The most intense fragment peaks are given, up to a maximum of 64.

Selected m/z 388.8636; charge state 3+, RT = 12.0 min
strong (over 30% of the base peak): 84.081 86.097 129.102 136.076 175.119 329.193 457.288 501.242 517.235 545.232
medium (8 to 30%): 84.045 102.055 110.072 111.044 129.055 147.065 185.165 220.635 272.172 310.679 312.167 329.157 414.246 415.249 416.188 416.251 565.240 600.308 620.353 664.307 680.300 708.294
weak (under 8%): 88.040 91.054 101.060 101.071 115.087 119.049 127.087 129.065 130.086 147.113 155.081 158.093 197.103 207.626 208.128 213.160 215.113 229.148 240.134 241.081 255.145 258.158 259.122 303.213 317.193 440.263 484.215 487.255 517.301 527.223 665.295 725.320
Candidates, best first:
1. GRDSEYKGPR 0.99
Theoretical neutral mass: 1163.5683 Da | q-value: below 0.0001 | Protein's organism: Mytilus edulis | Residues whose order the peaks leave open: G1-D3
Ions assigned:
y1 +R: 175.12
y2 +P: 272.17
y3 +G: 329.19
y4 +K: 457.29
y4^2: 229.15
y5 +Y: 620.35
y5^2: 310.68
b3 +GRD: 329.16
b4 +S: 416.19
b5 +E: 545.23
b6 +Y: 708.29
y1-NH3: 158.09
y2-NH3: 255.15
y3-NH3: 312.17
y4-NH3: 440.26
y4-NH3^2: 220.64
b2-NH3: 197.10
b5-H2O: 527.22
a5: 517.24
a6: 680.30
Imm-E-H2O: 84.05
Imm-K-NH3: 84.08
Imm-D: 88.04
Imm-E: 102.06
Imm-Y: 136.08

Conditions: Species: Mytilus edulis. The sample: material: digestive gland mitochondria; extract: phosphoprotein enrichment; treatment: normoxic control. Digestion: trypsin. Spectra from Q Exactive.